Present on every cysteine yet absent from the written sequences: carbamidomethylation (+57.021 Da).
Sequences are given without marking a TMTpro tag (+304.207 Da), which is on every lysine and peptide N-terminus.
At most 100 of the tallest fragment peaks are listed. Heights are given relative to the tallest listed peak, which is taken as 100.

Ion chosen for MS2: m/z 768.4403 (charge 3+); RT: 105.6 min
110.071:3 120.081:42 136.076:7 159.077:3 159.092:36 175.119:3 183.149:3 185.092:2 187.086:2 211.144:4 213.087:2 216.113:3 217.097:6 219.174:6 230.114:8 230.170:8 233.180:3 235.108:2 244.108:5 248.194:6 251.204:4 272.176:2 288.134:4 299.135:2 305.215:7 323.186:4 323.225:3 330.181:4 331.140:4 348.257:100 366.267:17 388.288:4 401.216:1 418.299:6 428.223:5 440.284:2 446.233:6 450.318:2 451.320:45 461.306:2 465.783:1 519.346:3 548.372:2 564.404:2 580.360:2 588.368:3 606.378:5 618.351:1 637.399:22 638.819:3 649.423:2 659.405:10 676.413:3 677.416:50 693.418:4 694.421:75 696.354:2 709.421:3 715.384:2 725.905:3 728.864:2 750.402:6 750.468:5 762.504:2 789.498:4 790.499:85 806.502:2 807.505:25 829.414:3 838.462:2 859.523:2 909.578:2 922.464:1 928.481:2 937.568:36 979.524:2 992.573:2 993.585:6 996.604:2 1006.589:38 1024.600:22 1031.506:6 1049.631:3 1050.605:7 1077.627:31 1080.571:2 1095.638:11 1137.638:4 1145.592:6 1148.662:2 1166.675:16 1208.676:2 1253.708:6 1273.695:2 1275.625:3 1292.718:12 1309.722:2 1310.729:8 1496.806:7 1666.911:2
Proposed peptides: {"LTSALFSAASGWLGWK": 0.99}
Modifications: only the fixed ones
Formula: C97[13C]14H169N21[15N]4O27
Monoisotopic mass: 2302.2971 Da
Precursor mass error: +0.9 ppm
Bonds covered: 15 of 15
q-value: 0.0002
Protein: Rab3 GTPase-activating protein non-catalytic subunit (Rab3gap2, Q5U1Z0)
Position in protein: 336-351
Measured neutral mass: 2302.299 Da
Order not fixed by the main ion series: none
Peak annotations: F immonium = 120.081; int(SA) = 159.077; W immonium = 159.092; int(GW-CO) = 216.113; int(FS-H2O) = 217.097; int(SAA) = 230.114; int(FS) = 235.108; int(GW) = 244.108; intact tag = 305.215; int(SGW) = 331.140; b1 = 418.299; y1 = 451.320; b2 = 519.346; b3-H2O = 588.368; b3 = 606.378; y2 = 637.399; a4 = 649.423; b4-H2O = 659.405; y3-H2O = 676.413; b4 = 677.416; y3 = 694.421; a5 = 762.504; y4-H2O = 789.498; b5 = 790.499; y4 = 807.505; a6 = 909.578; b6 = 937.568; y5 = 993.585; a7 = 996.604; b7-H2O = 1006.589; b7 = 1024.600; y6 = 1050.605; b8-H2O = 1077.627; b8 = 1095.638; y7 = 1137.638; b9-H2O = 1148.662; b9 = 1166.675; y8 = 1208.676; b10 = 1253.708; b11-H2O = 1292.718; b11 = 1310.729; b12 = 1496.806; b14 = 1666.911

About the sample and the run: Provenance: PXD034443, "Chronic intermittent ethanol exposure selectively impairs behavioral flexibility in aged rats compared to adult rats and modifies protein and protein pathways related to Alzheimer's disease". Species sampled: Rattus norvegicus. The sample: material: hippocampus; time: young adult (8 weeks old at start); tmt mix: ethanol gavage and water gavage rats; fraction: 13. Peptides were produced with trypsin as the protease. Spectrometer: Q Exactive HF.